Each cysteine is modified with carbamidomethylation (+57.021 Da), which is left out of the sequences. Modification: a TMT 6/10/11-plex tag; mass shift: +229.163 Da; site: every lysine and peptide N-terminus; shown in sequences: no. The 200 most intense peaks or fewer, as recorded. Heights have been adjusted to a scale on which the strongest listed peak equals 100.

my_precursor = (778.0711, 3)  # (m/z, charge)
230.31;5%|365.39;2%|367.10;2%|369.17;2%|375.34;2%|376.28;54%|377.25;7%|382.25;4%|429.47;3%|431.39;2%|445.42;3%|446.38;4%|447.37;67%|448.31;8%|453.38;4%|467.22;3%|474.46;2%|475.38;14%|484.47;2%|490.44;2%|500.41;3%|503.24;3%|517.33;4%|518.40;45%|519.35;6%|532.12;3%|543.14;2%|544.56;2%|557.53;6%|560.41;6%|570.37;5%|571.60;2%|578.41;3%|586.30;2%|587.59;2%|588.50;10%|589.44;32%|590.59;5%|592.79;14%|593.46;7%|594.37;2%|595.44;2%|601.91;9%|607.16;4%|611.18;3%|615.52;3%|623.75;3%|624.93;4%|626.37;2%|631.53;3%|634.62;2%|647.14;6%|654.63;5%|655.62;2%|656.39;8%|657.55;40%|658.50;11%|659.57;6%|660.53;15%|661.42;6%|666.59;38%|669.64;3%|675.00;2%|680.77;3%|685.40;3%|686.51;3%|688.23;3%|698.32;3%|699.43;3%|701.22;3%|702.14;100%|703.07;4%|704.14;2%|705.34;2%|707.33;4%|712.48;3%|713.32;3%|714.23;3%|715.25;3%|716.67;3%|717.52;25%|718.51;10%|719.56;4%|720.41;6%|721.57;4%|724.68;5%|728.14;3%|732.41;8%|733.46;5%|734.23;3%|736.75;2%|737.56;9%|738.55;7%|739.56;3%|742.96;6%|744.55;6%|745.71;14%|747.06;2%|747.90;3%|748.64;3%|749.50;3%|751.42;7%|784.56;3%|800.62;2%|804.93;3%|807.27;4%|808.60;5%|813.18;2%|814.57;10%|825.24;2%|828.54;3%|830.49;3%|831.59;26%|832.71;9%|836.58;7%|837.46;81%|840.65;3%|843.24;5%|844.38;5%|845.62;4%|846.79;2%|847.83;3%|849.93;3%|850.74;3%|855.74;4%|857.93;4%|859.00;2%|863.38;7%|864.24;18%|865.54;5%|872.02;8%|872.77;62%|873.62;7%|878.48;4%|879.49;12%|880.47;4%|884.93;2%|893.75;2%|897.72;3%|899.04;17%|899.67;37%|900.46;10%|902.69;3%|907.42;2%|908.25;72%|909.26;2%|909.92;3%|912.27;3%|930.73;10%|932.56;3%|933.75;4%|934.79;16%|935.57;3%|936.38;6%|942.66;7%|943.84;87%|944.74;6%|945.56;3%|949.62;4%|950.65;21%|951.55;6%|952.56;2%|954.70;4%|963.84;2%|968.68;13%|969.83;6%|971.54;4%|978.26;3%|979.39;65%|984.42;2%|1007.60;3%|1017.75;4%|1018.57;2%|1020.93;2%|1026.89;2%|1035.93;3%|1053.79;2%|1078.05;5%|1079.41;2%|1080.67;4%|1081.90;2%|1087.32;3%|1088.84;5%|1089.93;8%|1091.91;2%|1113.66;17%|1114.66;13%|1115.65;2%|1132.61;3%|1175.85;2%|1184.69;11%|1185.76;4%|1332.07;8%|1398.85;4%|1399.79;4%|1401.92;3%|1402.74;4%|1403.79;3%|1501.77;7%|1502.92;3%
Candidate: SQSEAFAYAM(ox)AVNGAAAAK (prob. 0.99)
Modifications: oxidation on M10 | Calculated monoisotopic mass: 2331.1935 Da | Error: -0.9 ppm | Explained intensity: 56% | Backbone bonds with an ion: 15 of 18 | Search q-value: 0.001 | Neutral mass: 2331.191 Da
Fragment assignments: y1 at 376.28, y1 13C at 377.25, b2 at 445.42, y2 at 447.37, y2 13C at 448.31, y3 at 518.40, y3 13C at 519.35, y4 at 589.44, y4 13C at 590.59, b9 2+ at 592.79, b10-H2O 2+ at 657.55, y5 at 660.53, b10 2+ at 666.59, b11 2+ at 702.14, y6 at 717.52, y6 13C at 718.51, b5 at 732.41, b5 13C at 733.46, y7-NH3 at 814.57, y7 at 831.59, y7 13C at 832.71, b15 2+ at 872.77, b6 at 879.49, b6 13C at 880.47, b16-H2O 2+ at 899.04, b16 2+ at 908.25, y8 at 930.73, b17-H2O 2+ at 934.79, b17 2+ at 943.84, b7 at 950.65, b7 13C at 951.55, b18 2+ at 979.39, b8 at 1113.66, b8 13C at 1114.66, b9 at 1184.69, b9 13C at 1185.76, b11 at 1402.74, b11 13C at 1403.79, b12 at 1501.77, b12 13C at 1502.92

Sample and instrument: Source organism: Pelagomonas calceolata. The sample: strain: CCMP1756; material: cells; medium: Aquil synthetic seawater; mixed conditions: iron replete, deplete and resupply at high and low light, day and night, plus pooled reference; fraction: 10. Digestion of the proteins employed trypsin. Instrument used: LTQ Orbitrap Velos. Fragmentation used: CID. MS2 resolution: low (0.5 m/z tolerance).